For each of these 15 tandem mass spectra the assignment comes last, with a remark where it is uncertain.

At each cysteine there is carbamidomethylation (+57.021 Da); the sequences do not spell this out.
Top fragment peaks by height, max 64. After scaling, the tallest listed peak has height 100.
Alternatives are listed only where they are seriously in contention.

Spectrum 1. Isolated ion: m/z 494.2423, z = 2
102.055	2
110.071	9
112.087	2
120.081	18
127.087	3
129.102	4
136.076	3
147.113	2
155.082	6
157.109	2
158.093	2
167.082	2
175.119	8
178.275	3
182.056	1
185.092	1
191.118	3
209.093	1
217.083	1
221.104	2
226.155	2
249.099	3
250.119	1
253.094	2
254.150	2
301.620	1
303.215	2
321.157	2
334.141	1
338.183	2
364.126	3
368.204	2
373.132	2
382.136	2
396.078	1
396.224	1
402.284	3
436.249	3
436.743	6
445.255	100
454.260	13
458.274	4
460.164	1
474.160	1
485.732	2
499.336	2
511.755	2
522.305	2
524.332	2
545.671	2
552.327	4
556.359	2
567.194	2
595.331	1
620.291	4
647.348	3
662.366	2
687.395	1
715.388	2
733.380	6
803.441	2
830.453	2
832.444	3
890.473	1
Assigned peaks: no assignments
Best match: none found
Observed mass: 986.470 Da

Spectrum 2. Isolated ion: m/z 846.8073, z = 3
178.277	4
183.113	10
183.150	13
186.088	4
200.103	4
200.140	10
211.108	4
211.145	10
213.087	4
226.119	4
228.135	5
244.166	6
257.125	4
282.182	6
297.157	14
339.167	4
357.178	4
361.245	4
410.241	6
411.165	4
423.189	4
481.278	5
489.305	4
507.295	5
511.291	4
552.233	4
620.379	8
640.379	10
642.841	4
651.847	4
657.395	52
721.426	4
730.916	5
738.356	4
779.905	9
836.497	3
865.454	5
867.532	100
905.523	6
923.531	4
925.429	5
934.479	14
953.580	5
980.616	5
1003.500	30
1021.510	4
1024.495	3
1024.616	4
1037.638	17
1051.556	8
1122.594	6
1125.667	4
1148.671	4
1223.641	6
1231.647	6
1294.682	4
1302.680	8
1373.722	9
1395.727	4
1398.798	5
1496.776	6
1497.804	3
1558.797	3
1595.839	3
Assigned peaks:
361.245,y3
489.305,y4
657.395,y6
867.532,y8
980.616,y9
1037.638,y10
738.356,b6
934.479,b8
1021.510,b9
1231.647,b11
1302.680,b12
651.847,b12++
1373.722,b13
1558.797,b15
779.905,b15++
1148.671,y11-NH3
183.113,b2-H3PO4
640.379,b6-H3PO4
836.497,b8-H3PO4
923.531,b9-H3PO4
1003.500,b9-H2O
642.841,b12-H2O++
730.916,b15-H3PO4++
183.150,int. PL-CO
186.088,int. QG
200.103,int. AQ
211.145,int. PL
257.125,int. AQG
282.182,int. PLA
297.157,int. PAQ
410.241,int. LPAQ
481.278,int. PLAAQ
507.295,int. PLPAQ
511.291,int. PAQLT
620.379,int. PLPAQL
Best match: LS(ph)LTRSPVSPLAAQGIPLPAQLTK, 0.45; or LSLTRS(ph)PVSPLAAQGIPLPAQLTK, 0.45; or LSLT(ph)RSPVSPLAAQGIPLPAQLTK, 0.05
Same sequence; the site is what is uncertain.
Observed mass: 2537.400 Da

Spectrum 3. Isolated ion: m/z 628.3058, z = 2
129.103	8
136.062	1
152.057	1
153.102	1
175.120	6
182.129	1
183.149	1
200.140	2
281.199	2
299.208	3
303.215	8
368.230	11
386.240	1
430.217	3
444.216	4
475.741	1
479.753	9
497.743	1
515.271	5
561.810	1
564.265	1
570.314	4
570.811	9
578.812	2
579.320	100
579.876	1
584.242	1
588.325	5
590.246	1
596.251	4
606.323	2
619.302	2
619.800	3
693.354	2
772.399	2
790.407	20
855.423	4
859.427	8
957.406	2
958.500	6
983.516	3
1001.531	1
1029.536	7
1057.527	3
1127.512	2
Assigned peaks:
175.120,y1
303.215,y2
606.323,y5
693.354,y6
790.407,y7
957.406,y8
1127.512,y10
564.265,y10++
200.140,b2
299.208,b3
772.399,y7-H2O
859.427,y8-H3PO4
430.217,y8-H3PO4++
958.500,y9-H3PO4
479.753,y9-H3PO4++
1029.536,y10-H3PO4
515.271,y10-H3PO4++
182.129,b2-H2O
281.199,b3-H2O
368.230,b4-H3PO4
855.423,b9-H3PO4
983.516,b10-H3PO4
579.320,parent-H3PO4++
619.302,parent-H2O++
619.800,parent-H2O++ isotope
Best match: KAVS(ph)PSSSEKR, 0.99
PTMs: phosphorylation on S4 | Calculated monoisotopic mass: 1254.5969 Da | Mass error: +0.1 ppm | Bonds covered: 8 of 10 | Observed mass: 1254.597 Da | Residues the ladder does not order: S7-E9

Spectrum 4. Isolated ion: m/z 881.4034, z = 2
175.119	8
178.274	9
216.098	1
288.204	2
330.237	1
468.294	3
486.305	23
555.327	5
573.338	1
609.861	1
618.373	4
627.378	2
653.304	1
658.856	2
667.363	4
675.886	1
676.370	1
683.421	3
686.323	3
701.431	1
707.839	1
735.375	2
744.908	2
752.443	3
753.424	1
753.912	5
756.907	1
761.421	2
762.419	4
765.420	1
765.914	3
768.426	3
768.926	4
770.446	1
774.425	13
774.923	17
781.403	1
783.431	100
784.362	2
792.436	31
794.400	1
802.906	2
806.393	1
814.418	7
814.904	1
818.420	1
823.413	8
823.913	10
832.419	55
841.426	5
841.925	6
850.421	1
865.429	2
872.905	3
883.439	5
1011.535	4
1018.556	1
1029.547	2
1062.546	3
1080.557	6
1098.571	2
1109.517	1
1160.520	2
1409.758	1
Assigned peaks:
175.119,y1
288.204,y2
486.305,y4
653.304,y5
781.403,y6
216.098,b2
686.323,b6
814.418,b7
1109.517,b9
468.294,y4-H2O
555.327,y5-H3PO4
683.421,y6-H3PO4
850.421,y7-H3PO4
667.363,y11-H3PO4++
707.839,y11-NH3++
883.439,b8-H3PO4
1011.535,b9-H3PO4
832.419,parent-H3PO4++
Best match: SQDQARKS(ph)KS(ph)PTLR, 0.75; or S(ph)QDQARKSKS(ph)PTLR, 0.20
Same sequence; the site is what is uncertain.
Observed mass: 1760.792 Da

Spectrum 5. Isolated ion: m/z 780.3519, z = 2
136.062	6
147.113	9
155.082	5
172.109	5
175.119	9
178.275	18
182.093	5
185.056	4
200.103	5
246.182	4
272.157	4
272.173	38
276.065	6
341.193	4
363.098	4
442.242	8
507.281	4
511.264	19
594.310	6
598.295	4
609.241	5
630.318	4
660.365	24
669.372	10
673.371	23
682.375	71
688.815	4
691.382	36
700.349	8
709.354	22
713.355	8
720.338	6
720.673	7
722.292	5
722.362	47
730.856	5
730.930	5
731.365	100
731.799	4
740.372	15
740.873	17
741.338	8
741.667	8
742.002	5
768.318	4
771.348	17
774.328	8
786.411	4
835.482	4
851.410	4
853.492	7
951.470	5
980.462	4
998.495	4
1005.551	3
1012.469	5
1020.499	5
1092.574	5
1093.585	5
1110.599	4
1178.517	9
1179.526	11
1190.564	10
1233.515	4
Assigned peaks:
175.119,y1
272.173,y2
951.470,y8
442.242,b4
609.241,b5
1020.499,b9
341.193,y3-H3PO4
853.492,y8-H3PO4
511.264,b5-H3PO4
1190.564,b11-H3PO4
731.365,parent-H3PO4++
771.348,parent-H2O++
Best match: SPTRS(ph)PSVKTS(ph)PR, 0.65; or S(ph)PTRSPSVKTS(ph)PR, 0.25
Same sequence; the site is what is uncertain.
Observed mass: 1558.689 Da

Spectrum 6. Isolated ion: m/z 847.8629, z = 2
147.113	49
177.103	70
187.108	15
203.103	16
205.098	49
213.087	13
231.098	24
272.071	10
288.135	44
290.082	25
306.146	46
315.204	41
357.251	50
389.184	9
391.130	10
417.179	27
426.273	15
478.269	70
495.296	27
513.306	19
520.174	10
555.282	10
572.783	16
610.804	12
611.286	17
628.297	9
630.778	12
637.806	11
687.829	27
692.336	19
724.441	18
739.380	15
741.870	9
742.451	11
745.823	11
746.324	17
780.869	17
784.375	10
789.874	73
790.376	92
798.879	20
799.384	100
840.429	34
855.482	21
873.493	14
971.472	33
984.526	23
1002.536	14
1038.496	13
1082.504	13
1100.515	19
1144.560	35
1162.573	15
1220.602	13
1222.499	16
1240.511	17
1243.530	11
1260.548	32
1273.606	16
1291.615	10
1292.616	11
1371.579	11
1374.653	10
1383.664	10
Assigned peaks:
147.113,y1
357.251,y3
611.286,y5
739.380,y6
840.429,y7
971.472,y8
1100.515,y9
1260.548,y10
630.778,y10++
745.823,y12++
205.098,b2
306.146,b3
426.273,y4-H3PO4
513.306,y5-H3PO4
742.451,y7-H3PO4
873.493,y8-H3PO4
1002.536,y9-H3PO4
1082.504,y9-H2O
1162.573,y10-H3PO4
1243.530,y10-NH3
1291.615,y11-H3PO4
1371.579,y11-H2O
288.135,b3-H2O
417.179,b4-H2O
1240.511,b11-H3PO4
177.103,a2
798.879,parent-H3PO4++
203.103,int. TE-CO
213.087,int. TE-H2O
231.098,int. TE
272.071,int. EC-H2O
290.082,int. EC
391.130,int. TEC
520.174,int. TECE
746.324,y12++ isotope
1292.616,y11-H3PO4 isotope
Best match: GFTECEMTKSS(ph)PLK, 0.90; or GFTECEMTKS(ph)SPLK, 0.05
Same sequence; the site is what is uncertain.
PTMs: phosphorylation on S11 | Calculated monoisotopic mass: 1693.7093 Da | Mass error: +1.2 ppm | Bonds covered: 10 of 13 | Observed mass: 1693.711 Da | Residues the ladder does not order: G1-F2, S10-S11, P12-L13

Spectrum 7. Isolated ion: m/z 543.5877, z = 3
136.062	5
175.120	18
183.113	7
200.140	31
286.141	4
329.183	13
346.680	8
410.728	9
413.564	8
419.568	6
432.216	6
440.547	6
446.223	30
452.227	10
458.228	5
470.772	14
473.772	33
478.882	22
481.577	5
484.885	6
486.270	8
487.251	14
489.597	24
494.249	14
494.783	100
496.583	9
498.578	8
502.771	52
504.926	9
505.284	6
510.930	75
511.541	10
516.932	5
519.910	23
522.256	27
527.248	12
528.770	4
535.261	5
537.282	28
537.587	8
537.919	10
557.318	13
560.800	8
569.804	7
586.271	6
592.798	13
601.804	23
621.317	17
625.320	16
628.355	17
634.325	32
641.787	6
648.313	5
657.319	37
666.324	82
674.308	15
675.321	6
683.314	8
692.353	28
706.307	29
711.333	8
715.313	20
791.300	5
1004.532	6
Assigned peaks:
175.120,y1
621.317,y5
692.353,y6
346.680,y6++
410.728,y7++
1004.532,y9
502.771,y9++
586.271,y10++
715.313,y12++
519.910,y13+++
200.140,b2
329.183,b3
458.228,b4
557.318,y5-CH4SO
628.355,y6-CH4SO
675.321,y6-NH3
470.772,y9-CH4SO++
537.282,y10-H3PO4++
601.804,y11-H3PO4++
641.787,y11-H2O++
666.324,y12-H3PO4++
683.314,y12-CH4SO++
706.307,y12-H2O++
183.113,b2-NH3
527.248,b5-H3PO4
711.333,b7-H3PO4
791.300,b7-H2O
510.930,parent-H3PO4+++
522.256,parent-CH4SO+++
537.587,parent-H2O+++
537.919,parent-NH3+++
Best match: AKEES(ph)PSKAGM(ox)NKR, 0.99
PTMs: phosphorylation on S5 and oxidation on M11 | Calculated monoisotopic mass: 1627.7389 Da | Mass error: +1.4 ppm | Bonds covered: 9 of 13 | Observed mass: 1627.741 Da | Residues the ladder does not order: P6-S7, G10-K13

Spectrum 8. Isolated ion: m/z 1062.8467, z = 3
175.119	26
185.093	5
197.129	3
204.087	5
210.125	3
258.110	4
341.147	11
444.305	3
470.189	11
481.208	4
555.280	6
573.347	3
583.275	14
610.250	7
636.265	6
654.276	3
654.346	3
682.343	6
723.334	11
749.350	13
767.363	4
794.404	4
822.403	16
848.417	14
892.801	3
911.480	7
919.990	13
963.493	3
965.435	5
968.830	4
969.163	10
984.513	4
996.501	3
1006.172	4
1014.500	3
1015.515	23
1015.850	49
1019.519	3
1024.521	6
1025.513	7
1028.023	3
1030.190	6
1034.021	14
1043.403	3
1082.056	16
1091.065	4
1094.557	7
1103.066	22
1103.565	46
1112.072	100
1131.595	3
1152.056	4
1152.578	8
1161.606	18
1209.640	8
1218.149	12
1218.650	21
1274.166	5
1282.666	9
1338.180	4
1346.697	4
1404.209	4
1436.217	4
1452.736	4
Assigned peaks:
175.119,y1
444.305,y3
573.347,y4
919.990,y14++
984.513,y15++
1028.023,y16++
1112.072,y18++
1161.606,y19++
1218.149,y20++
1282.666,y21++
1346.697,y22++
1404.209,y23++
1452.736,y24++
968.830,y24+++
911.480,y14-NH3++
1019.519,y16-NH3++
1103.066,y18-H2O++
1103.565,y18-NH3++
1209.640,y20-NH3++
1274.166,y21-NH3++
1338.180,y22-NH3++
185.093,b2-H3PO4
654.276,b6-H3PO4
767.363,b7-H3PO4
963.493,b9-H3PO4
1030.190,parent-H3PO4+++
197.129,int. VP
258.110,int. QE
341.147,int. PDQ
470.189,int. PDQE
583.275,int. PDQEL
682.343,int. PDQELV
969.163,y24+++ isotope
1218.650,y20++ isotope
Best match: TT(ph)PDQELVPASEPVWERPWSVEEIRR, 0.75; or T(ph)TPDQELVPASEPVWERPWSVEEIRR, 0.25
Same sequence; the site is what is uncertain.
Observed mass: 3185.518 Da

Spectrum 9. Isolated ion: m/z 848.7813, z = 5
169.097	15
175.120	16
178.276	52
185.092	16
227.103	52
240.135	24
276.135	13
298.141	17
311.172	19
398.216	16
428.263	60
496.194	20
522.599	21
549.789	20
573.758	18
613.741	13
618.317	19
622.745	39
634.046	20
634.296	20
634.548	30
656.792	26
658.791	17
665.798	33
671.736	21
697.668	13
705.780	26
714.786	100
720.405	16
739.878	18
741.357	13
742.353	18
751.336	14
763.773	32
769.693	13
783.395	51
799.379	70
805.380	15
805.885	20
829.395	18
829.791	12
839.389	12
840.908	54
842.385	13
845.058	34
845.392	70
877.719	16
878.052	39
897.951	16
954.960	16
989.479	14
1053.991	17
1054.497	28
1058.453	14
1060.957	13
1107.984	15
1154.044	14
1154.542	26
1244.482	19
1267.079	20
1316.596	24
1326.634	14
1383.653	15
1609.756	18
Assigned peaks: no assignments
Best match: none found
Observed mass: 4238.870 Da

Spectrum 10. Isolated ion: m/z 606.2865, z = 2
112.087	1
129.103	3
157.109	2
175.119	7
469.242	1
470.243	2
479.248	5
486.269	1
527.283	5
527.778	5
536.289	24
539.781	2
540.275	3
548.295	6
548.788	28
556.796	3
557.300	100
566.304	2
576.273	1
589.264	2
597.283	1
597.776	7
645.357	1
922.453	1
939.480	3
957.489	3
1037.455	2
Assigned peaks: no assignments
Best match: not identified
Observed mass: 1210.558 Da

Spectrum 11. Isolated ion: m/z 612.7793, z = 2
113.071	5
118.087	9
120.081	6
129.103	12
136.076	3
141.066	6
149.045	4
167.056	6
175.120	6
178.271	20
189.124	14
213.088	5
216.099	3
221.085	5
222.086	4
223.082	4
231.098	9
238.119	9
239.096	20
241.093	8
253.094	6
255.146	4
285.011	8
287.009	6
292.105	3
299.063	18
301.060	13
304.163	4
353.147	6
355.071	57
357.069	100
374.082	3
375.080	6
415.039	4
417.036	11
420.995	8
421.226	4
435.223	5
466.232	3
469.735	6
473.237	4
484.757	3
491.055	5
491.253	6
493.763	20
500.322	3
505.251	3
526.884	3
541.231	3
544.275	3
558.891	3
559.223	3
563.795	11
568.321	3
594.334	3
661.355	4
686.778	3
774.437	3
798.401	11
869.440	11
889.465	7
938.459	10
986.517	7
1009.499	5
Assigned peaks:
118.087,y1
189.124,y2
661.355,y7
774.437,y8
889.465,y9
986.517,y10
493.763,y10++
484.757,y10-H2O++
141.066,b2-H3PO4
238.119,b3-H3PO4
353.147,b4-H3PO4
466.232,b5-H3PO4
938.459,b10-H3PO4
469.735,b10-H3PO4++
1009.499,b11-H3PO4
505.251,b11-H3PO4++
563.795,parent-H3PO4++
216.099,int. SGA
Best match: S(ph)APDLKESGAAV, 0.99
PTMs: phosphorylation on S1 | Calculated monoisotopic mass: 1223.5435 Da | Mass error: +0.4 ppm | Bonds covered: 6 of 11 | Observed mass: 1223.544 Da | Residues the ladder does not order: S1-A2, K6-A10

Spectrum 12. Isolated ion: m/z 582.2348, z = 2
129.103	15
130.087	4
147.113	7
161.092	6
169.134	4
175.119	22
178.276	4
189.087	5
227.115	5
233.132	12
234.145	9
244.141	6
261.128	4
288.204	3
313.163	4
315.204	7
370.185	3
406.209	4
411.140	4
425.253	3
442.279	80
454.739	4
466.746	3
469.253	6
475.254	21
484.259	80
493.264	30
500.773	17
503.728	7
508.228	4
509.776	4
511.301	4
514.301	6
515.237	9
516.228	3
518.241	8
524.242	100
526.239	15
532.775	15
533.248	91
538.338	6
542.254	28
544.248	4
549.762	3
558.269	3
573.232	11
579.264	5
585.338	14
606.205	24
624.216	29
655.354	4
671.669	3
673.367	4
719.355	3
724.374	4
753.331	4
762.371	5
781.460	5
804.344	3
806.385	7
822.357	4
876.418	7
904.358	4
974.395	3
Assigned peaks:
147.113,y1
234.145,y2
753.331,y6
244.141,b2
411.140,b3
129.103,y1-H2O
130.087,y1-NH3
655.354,y6-H3PO4
822.357,y7-H3PO4
227.115,b2-NH3
313.163,b3-H3PO4
533.248,parent-H3PO4++
573.232,parent-H2O++
Best match: SRS(ph)KS(ph)SHSK, 0.45; or SRS(ph)KSS(ph)HSK, 0.45; or SRS(ph)KSSHS(ph)K, 0.05
Same sequence; the site is what is uncertain.
Observed mass: 1162.455 Da

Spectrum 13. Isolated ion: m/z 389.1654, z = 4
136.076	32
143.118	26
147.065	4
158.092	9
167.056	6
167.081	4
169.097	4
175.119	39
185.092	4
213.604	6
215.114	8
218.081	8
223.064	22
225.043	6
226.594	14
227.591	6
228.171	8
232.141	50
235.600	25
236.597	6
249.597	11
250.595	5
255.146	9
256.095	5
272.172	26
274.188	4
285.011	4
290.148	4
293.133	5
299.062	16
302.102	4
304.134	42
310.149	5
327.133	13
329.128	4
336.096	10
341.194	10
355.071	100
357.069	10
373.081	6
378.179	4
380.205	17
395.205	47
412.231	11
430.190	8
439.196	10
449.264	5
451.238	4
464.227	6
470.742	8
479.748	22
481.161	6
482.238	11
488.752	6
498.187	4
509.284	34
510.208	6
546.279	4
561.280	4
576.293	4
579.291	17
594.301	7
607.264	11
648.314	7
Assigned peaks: no assignments
Best match: none found
Observed mass: 1552.632 Da

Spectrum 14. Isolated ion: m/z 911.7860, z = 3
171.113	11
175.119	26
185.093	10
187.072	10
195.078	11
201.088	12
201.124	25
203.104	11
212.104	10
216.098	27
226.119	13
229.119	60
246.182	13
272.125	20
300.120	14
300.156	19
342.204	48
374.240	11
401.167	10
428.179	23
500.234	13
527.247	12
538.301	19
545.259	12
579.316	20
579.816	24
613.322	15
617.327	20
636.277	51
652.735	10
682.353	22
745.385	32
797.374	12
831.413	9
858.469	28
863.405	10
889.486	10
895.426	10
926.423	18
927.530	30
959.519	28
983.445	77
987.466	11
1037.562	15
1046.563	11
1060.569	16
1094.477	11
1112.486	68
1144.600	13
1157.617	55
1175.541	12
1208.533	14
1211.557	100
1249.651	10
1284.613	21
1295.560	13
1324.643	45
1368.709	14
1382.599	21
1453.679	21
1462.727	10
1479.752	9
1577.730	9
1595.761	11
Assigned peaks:
374.240,y3
617.327,y5
745.385,y6
858.469,y7
959.519,y8
1060.569,y9
1157.617,y10
579.316,y10++
1368.709,y12
1144.600,y20++
545.259,b5
927.530,b8
300.120,b3-H2O
428.179,b4-H2O
527.247,b5-H2O
203.104,a2
272.125,int. PSS
300.156,int. PTT
579.816,y10++ isotope
Best match: ETSQVILRPSSS(ph)PNPTTIQNENLK, 0.65; or ETSQVILRPSS(ph)SPNPTTIQNENLK, 0.15; or ETSQVILRPS(ph)SSPNPTTIQNENLK, 0.15
Same sequence; the site is what is uncertain.
Observed mass: 2732.336 Da

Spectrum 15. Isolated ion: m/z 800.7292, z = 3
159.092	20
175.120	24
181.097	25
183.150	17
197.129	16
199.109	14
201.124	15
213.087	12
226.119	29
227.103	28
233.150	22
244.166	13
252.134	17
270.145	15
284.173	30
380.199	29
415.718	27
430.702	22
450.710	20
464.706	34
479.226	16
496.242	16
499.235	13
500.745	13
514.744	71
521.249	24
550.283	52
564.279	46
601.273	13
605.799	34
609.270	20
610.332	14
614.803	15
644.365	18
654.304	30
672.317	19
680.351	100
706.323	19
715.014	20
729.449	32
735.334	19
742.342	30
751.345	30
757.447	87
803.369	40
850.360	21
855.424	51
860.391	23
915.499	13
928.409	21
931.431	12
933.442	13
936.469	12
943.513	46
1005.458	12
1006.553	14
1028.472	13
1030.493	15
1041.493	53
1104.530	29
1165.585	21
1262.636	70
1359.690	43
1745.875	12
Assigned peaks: no assignments
Best match: unidentified
Observed mass: 2399.166 Da

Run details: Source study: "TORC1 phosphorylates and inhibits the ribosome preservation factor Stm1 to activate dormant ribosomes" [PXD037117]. The study covers Saccharomyces cerevisiae and Homo sapiens. Note that the instrument was Orbitrap Fusion Lumos.